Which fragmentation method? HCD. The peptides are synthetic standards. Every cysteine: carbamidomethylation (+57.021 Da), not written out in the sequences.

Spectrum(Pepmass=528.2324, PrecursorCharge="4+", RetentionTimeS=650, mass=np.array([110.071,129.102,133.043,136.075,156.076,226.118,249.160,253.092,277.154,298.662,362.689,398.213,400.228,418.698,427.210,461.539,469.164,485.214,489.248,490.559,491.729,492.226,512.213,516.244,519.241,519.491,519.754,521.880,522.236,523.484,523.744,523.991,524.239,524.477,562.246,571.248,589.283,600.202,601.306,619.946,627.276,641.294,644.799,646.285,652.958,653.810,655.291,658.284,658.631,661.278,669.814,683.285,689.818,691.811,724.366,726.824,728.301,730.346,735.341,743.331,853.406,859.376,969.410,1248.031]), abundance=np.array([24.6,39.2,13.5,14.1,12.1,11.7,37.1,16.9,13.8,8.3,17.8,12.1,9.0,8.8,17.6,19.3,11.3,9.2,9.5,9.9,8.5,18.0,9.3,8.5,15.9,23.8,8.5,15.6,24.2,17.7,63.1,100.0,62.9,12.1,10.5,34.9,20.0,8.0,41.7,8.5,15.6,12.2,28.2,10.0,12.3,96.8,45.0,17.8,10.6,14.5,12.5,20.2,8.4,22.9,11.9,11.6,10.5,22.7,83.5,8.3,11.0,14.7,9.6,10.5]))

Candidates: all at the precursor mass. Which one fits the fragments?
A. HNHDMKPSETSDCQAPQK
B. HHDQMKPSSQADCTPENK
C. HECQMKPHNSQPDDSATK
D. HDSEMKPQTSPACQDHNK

D

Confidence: firm, 99%
Ion assignments: 110.071 (H immonium), 129.102 (y1-H2O), 133.043 (C(cam) immonium), 253.092 (b2), 398.213 (y3), 461.539 (y12+++), 469.164 (b4), 485.214 (y8++), 562.246 (b10-H2O++), 571.248 (b10++), 600.202 (b5), 619.946 (y16+++), 641.294 (y5), 646.285 (b12-H2O++), 655.291 (b12++), 658.284 (y17+++), 683.285 (y12-NH3++), 691.811 (y12++), 728.301 (b6), 969.410 (y8)